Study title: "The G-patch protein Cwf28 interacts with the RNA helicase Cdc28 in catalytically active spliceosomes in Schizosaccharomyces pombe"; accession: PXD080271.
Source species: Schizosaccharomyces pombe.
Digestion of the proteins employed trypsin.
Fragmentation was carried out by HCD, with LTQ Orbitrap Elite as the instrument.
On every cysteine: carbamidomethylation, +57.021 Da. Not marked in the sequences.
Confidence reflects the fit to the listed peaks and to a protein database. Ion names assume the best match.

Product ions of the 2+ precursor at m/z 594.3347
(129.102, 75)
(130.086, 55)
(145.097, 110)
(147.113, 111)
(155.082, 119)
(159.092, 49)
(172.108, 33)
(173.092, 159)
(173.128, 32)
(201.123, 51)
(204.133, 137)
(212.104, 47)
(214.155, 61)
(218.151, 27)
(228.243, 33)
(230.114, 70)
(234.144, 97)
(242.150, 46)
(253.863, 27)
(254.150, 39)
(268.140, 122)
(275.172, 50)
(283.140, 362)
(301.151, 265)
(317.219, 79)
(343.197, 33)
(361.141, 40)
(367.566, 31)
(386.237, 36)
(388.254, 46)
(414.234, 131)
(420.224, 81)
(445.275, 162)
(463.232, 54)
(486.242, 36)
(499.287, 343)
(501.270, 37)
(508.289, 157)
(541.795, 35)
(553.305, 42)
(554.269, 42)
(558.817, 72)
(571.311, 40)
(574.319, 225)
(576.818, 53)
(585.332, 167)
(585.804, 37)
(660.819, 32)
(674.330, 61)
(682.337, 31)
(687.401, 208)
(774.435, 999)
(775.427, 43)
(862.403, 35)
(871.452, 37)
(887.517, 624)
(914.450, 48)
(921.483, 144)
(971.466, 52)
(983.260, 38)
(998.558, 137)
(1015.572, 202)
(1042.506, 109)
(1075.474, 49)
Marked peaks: 147.113 is y1 +K; 204.133 is y2 +G; 317.219 is y3 +L; 388.254 is y4 +A; 445.275 is y5 +G; 574.319 is y6 +E; 687.401 is y7 +L; 774.435 is y8 +S; 887.517 is y9 +L; 1015.572 is y10 +Q; 508.289 is y10(2+); 558.817 is y11(2+) +T; 173.092 is b2 +AT; 301.151 is b3 +Q; 414.234 is b4 +L; 501.270 is b5 +S; 871.452 is b9; 129.102 is y1-H2O; 130.086 is y1-NH3; 998.558 is y10-NH3; 499.287 is y10-H2O(2+); 155.082 is b2-H2O; 283.140 is b3-H2O; 145.097 is a2; 386.237 is a4; 585.332 is prec-H2O(2+); 173.128 is int. LS-CO; 201.123 is int. LS; 212.104 is int. TQ-H2O; 214.155 is int. QL-CO; 230.114 is int. TQ; 242.150 is int. QL; 343.197 is int. TQL
Interpretation: ATQLSLEGALGK
Estimated confidence: 0.99
Mods: none
Formula: C51H90N14O18
Explained intensity: 77%
Source protein: Deadenylation-dependent mRNA-decapping factor pdc2 (pdc2, O42958)
Organism: Schizosaccharomyces pombe
Observed mass: 1186.655 Da